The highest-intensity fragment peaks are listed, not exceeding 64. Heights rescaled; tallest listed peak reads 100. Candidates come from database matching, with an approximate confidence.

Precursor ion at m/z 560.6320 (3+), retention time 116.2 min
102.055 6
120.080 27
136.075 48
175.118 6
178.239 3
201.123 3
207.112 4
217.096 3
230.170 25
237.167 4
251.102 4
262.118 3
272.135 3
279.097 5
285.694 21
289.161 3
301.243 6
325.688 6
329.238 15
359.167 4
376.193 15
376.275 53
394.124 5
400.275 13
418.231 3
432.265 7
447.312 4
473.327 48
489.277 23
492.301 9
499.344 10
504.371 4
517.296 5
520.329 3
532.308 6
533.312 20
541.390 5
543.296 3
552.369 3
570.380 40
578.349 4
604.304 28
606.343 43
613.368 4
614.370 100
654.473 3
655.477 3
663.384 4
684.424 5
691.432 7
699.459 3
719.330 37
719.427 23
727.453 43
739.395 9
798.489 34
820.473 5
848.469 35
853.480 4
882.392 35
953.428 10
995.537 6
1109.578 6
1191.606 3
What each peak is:
* 175.118 = y1 +R
* 289.161 = y2 +N
* 376.193 = y3 +S
* 489.277 = y4 +I
* 604.304 = y5 +D
* 719.330 = y6 +D
* 882.392 = y7 +Y
* 953.428 = y8 +A
* 329.238 = b1 +(tmt)-V
* 400.275 = b2 +A
* 499.344 = b3 +V
* 614.370 = b4 +D
* 727.453 = b5 +L
* 798.489 = b6 +A
* 1191.606 = b9 +YDD
* 272.135 = y2-NH3
* 359.167 = y3-NH3
* 301.243 = a1
* 699.459 = a5
* 201.123 = int. IS
* 251.102 = int. YD-CO
* 279.097 = int. YD
* 394.124 = int. YDD
* 136.075 = Y immonium
* 230.170 = whole tag
Candidate sequences:
#1 (tmt)-VAVDLAYDDISNR, probability 99%
Molecular formula: C70[13C]4H119N18[15N]O25
Monoisotopic mass: 1678.8729 Da
Intensity explained: 52%
Backbone bonds with an ion: 12 of 12
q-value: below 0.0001
Organism: Felis catus
Observed mass: 1678.874 Da
Order not fixed by the main ion series: none
Further peaks fit a co-eluting peptide: (tmt)-VYNIEFNPPK(tmt) [z=3] - y1 376.275, y2 473.327, b2 492.301, y3 570.380, b3 606.343, y4 684.424, b4 719.427, b5 848.469, b6 995.537, b7 1109.578

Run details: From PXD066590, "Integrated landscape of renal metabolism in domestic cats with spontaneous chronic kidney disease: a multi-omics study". This sample is of Felis catus origin. Conditions of this sample: material: kidney cortex. The protease here was trypsin. The spectra were recorded on Orbitrap Fusion Lumos.